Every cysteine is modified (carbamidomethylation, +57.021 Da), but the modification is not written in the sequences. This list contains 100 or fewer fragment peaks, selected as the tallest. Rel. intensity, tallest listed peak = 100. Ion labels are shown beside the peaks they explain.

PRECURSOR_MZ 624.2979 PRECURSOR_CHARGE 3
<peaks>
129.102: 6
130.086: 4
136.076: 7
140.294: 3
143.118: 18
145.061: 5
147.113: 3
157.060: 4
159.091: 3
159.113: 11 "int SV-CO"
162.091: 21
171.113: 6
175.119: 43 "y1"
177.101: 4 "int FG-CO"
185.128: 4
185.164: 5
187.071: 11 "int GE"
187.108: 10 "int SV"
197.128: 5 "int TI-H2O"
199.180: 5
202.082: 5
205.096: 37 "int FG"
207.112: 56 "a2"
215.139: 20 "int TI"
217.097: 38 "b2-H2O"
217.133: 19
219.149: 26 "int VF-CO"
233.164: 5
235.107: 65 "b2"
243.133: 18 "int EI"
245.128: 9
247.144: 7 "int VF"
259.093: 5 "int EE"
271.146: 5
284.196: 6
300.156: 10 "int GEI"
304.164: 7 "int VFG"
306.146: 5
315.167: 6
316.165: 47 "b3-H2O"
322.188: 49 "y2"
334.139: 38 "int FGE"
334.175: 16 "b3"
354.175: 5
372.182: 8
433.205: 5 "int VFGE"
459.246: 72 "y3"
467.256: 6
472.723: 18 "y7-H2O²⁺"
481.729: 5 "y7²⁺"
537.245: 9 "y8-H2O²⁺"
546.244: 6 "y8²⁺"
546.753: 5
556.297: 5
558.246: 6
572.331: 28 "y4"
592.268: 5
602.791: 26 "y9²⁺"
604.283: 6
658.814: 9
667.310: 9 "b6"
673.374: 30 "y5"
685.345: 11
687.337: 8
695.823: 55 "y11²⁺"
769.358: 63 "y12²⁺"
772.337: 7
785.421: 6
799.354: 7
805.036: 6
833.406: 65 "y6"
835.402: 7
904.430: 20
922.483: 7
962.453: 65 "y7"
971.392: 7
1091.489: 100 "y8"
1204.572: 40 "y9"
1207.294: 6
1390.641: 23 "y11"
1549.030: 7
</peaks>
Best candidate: FSVFGEIEECTIHFR
ID confidence: near certain, 99%
Elemental formula: C85H123N21O25S
Cleavages seen: 12 of 14
From protein: Peroxisome proliferator-activated receptor gamma coactivator-related protein 1 (PPRC1, Q5VV67)
Position in protein: 1563-1577
Taxon: Homo sapiens
Measured neutral mass: 1869.872 Da
Order not shown by the fragments: F1-S2, G5-E6

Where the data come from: This one is from Homo sapiens. Recorded for this sample: strain: LoVo. The proteins underwent trypsin digestion. Fragmentation by HCD.